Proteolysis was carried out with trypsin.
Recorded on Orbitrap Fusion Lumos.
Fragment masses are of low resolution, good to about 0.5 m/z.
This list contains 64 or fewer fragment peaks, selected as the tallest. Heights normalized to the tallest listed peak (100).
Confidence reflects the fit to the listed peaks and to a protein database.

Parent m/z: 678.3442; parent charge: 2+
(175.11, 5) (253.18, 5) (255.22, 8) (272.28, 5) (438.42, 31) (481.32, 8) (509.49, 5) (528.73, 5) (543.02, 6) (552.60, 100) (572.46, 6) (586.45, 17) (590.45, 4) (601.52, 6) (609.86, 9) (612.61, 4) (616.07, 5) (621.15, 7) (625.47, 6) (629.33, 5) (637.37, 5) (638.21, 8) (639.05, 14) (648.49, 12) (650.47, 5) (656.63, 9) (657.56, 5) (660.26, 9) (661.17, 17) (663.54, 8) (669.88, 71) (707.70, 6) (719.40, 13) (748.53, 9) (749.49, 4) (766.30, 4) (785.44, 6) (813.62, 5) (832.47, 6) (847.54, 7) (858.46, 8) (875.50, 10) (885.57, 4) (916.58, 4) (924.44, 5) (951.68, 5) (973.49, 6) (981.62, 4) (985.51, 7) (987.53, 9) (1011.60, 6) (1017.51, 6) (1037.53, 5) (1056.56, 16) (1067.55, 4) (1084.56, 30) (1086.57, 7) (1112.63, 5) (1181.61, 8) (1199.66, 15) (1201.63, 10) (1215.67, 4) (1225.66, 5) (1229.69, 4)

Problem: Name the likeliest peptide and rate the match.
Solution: {"HDLDRFGSGVPR": "secure"}

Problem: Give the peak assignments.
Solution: 552.60 (y10++) | 438.42 (y8++) | 1084.56 (b10) | 1056.56 (a10) | 719.40 (y7) | 875.50 (y8) | 1201.63 (y11-NH3) | 609.86 (y11++) | 1181.61 (b11) | 255.22 (y2-NH3) | 858.46 (y8-NH3) | 481.32 (b4) | 1086.57 (y10-NH3) | 985.51 (b9) | 572.46 (y6) | 973.49 (y9-NH3) | 175.11 (y1) | 637.37 (b5) | 272.28 (y2) | 253.18 (b2) | 1067.55 (b10-NH3) | 766.30 (b6-H2O)